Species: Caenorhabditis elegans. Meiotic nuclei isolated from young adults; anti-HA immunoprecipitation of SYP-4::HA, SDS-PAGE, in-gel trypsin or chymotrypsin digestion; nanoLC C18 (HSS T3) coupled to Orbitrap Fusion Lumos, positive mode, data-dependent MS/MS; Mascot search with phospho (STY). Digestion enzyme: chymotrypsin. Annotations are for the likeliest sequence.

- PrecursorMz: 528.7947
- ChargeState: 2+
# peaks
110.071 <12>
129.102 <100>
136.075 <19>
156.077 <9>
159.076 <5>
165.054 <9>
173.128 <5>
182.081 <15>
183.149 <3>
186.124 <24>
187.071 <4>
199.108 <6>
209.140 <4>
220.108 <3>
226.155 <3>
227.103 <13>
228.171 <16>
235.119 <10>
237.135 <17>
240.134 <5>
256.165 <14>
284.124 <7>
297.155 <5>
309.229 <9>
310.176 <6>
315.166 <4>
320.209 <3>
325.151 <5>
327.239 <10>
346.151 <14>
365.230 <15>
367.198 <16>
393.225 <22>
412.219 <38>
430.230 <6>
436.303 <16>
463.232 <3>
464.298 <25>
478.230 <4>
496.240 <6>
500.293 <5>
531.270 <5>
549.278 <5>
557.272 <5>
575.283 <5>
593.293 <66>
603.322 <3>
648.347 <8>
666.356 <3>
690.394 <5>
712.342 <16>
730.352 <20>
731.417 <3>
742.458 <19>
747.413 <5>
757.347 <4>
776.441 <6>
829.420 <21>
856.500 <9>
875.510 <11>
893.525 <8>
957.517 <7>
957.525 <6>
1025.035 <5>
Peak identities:
m/z 182.081: y1 +Y
m/z 310.176: y2 +K
m/z 367.198: y3 +G
m/z 496.240: y4 +E
m/z 593.293: y5 +P
m/z 730.352: y6 +H
m/z 829.420: y7 +V
m/z 957.517: y8 +K
m/z 228.171: b2 +VK
m/z 327.239: b3 +V
m/z 464.298: b4 +H
m/z 690.394: b6 +PE
m/z 747.413: b7 +G
m/z 875.510: b8 +K
m/z 478.230: y4-H2O
m/z 575.283: y5-H2O
m/z 712.342: y6-H2O
m/z 309.229: b3-H2O
m/z 436.303: a4
m/z 284.124: internal PEG
m/z 297.155: internal EGK-H2O
m/z 315.166: internal EGK
m/z 365.230: internal KVH
m/z 412.219: internal PEGK
m/z 463.232: internal VHPE
m/z 110.071: imm(H)
m/z 136.075: imm(Y)
Possible identities:
#1 VKVHPEGKY | 0.99
Backbone bonds with an ion: 8 of 8
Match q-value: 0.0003
Taxon: Caenorhabditis elegans